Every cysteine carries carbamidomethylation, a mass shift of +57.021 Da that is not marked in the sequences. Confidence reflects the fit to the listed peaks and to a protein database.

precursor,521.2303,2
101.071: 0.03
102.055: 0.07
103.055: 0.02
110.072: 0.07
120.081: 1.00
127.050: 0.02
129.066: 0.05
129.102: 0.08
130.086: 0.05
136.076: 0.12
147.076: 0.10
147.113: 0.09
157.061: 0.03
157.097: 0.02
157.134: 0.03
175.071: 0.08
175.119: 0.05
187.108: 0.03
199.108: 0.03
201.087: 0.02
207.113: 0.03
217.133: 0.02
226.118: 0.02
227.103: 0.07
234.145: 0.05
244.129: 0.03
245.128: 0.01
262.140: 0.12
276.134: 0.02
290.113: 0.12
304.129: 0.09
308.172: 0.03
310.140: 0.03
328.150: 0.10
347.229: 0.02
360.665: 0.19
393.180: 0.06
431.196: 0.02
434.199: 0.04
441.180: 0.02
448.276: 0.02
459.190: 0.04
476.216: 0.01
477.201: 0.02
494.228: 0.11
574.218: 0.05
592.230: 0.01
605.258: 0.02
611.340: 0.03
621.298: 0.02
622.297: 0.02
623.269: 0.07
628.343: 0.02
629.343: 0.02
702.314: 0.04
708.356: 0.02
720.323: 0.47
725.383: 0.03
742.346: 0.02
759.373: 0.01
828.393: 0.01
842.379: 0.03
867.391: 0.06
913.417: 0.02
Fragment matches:
- 102.06: E immonium
- 120.08: F immonium
- 129.10: y1-H2O
- 130.09: y1-NH3
- 147.08: a2
- 147.11: y1
- 157.06: b2-H2O
- 175.07: b2
- 199.11: internal PE-CO
- 217.13: internal FP-CO
- 227.10: internal PE
- 244.13: y2-H2O
- 245.13: internal FP
- 262.14: y2
- 304.13: b3-H2O
- 310.14: internal PET-H2O
- 328.15: internal PET
- 360.67: y6++
- 393.18: y3
- 434.20: y7++
- 459.19: internal PETM
- 476.22: y4-H2O
- 477.20: y4-NH3
- 494.23: y4
- 574.22: internal PETMN(deam)
- 605.26: y5-H2O
- 623.27: y5
- 702.31: y6-H2O
- 720.32: y6
- 867.39: y7
Top candidate: SSFPETMN(deam)K 99%
Mods: deamidation on N8
Theoretical neutral mass: 1040.4485 Da
Intensity explained: 75%
Neutral mass: 1040.446 Da
Stretches of unproven order: none

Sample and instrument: Sample from Homo sapiens. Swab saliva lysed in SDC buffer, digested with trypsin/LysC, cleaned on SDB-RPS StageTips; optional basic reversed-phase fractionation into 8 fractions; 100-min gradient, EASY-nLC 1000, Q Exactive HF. Experimental condition: material: saliva; clinical group: healthy; fraction: 8. Protease: trypsin. The spectra were recorded with HCD fragmentation.